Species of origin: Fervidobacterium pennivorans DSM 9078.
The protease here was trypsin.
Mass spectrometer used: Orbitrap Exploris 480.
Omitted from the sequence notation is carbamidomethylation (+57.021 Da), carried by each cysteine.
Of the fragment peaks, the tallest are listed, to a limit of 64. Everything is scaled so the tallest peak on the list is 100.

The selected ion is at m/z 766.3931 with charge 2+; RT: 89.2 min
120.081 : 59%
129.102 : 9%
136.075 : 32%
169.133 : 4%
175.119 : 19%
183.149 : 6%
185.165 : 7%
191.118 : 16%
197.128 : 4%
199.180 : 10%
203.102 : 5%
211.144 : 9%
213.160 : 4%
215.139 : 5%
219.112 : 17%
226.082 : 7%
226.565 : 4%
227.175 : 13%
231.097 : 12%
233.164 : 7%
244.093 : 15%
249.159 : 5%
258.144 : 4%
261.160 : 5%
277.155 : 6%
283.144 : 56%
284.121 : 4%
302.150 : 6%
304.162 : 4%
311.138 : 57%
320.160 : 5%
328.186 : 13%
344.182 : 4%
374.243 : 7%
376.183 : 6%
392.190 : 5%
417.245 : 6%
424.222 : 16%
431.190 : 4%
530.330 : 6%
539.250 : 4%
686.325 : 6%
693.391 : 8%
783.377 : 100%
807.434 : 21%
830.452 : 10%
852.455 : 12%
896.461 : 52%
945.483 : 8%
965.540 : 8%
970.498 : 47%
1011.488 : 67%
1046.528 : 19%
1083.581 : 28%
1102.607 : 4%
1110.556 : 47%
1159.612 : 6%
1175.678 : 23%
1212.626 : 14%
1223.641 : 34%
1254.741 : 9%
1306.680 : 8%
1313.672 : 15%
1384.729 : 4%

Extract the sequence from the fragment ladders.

The 2+ precursor at m/z 766.3931 corresponds to a neutral mass of 1530.772 Da.

y fragments, read from the C-terminus, starting with one water and one proton (19.018):
y1 175.119: +156.101 = R
y2 304.162: +129.043 = E
y3 417.245: +113.083 = L/I
y4 530.330: +113.085 = L/I
y5 693.391: +163.061 = Y
y6 807.434: +114.043 = N
y7 970.498: +163.064 = Y
y8 1083.581: +113.083 = L/I
y9 1212.626: +129.045 = E
y10 1313.672: +101.046 = T
Going from the last y ion to the whole peptide (MH+): 218.11 = a gap that could be A + F

We read the b series from the N-terminus, starting from a proton (1.007):
b2 219.112: +218.105 = a gap that could be A + F
b3 320.160: +101.048 = T

The steps fix (218.105 Da)TELYNYLLER, where a mass stands for residues that they leave open. L = Leu or Ile.

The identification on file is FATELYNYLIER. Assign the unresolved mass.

The gap of 218.105 is FA, calculated 218.106.
Whole peptide: calculated 1530.772 Da, measured 1530.772.

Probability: 99%
Ion assignments: [(120.081, "F immonium"), (970.498, "y7"), (136.075, "Y immonium"), (1083.581, "y8"), (807.434, "y6"), (175.119, "y1"), (219.112, "b2"), (191.118, "a2"), (1313.672, "y10"), (1212.626, "y9"), (693.391, "y5"), (530.330, "y4"), (302.150, "b3-H2O"), (417.245, "y3"), (320.160, "b3"), (304.162, "y2"), (431.190, "b4-H2O"), (344.182, "int TEL")]
Likely also present: FYLVDLPGYGYAR (2+), giving b2 311.138, b3 424.222, y6 686.325, y7 783.377, y8 896.461, y9 1011.488, y10 1110.556, y11 1223.641